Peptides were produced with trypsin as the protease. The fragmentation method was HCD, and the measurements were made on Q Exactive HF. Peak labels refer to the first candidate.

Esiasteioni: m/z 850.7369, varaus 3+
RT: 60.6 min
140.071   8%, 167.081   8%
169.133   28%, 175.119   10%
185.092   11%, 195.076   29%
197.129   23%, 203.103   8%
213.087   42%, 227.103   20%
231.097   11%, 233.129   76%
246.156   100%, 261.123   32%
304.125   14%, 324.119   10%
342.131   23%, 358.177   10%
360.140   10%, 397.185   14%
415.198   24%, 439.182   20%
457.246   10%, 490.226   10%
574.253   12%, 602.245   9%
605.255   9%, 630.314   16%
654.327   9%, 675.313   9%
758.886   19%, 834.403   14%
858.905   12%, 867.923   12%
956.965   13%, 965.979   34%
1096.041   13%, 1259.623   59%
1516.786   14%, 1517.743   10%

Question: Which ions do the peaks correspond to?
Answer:
167.081,int. PS-H2O
169.133,int. PV-CO
175.119,y1
185.092,int. PS
197.129,int. PV
203.103,a2
213.087,b2-H2O
227.103,int. EP
231.097,b2
233.129,int. PY-CO
246.156,y2
261.123,int. PY
342.131,b3-H2O
358.177,y6-H2O++
360.140,b3
415.198,int. PVW[+31.9898]
439.182,b4-H2O
457.246,int. PYPV
490.226,y4
602.245,b5-H2O
605.255,y5
630.314,y11++
675.313,int. PYPVW[+31.9898]
758.886,y14++
834.403,y7
858.905,y15-H2O++
867.923,y15++
956.965,y17-H2O++
965.979,y17++
1096.041,y19++
1259.623,y11

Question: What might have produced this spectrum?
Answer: {"ETEPYPVW[+31.9898]SGLPSLQTKDEDAR": "good, 90%"}